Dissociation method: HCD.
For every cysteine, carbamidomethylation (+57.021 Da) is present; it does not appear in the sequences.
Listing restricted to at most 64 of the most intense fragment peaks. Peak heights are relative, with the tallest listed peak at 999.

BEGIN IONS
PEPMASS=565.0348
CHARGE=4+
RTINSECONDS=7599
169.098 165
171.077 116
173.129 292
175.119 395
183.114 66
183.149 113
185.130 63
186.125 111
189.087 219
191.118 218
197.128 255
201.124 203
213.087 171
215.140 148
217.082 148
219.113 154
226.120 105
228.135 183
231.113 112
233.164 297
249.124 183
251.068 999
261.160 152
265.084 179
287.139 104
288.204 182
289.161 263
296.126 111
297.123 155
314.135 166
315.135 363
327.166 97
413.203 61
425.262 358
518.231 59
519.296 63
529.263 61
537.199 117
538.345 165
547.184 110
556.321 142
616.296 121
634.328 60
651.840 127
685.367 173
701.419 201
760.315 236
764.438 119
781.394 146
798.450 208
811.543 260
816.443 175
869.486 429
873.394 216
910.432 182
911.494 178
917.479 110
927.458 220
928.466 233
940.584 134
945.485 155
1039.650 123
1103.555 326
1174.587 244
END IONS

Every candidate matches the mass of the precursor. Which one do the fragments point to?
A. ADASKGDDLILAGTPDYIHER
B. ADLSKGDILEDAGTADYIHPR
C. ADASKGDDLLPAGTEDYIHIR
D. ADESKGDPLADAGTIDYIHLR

Pick C, ADASKGDDLLPAGTEDYIHIR.

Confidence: confident, 99%
Identified fragments: 175.119 y1 | 226.120 internal PAG | 261.160 y4-NH3^2+ | 288.204 y2 | 314.135 b7-H2O^2+ | 327.166 internal PAGT | 425.262 y3 | 538.345 y4 | 701.419 y5 | 760.315 b8 | 816.443 y6 | 873.394 b9 | 927.458 y7-H2O | 928.466 y7-NH3 | 945.485 y7 | 1103.555 y9 | 1174.587 y10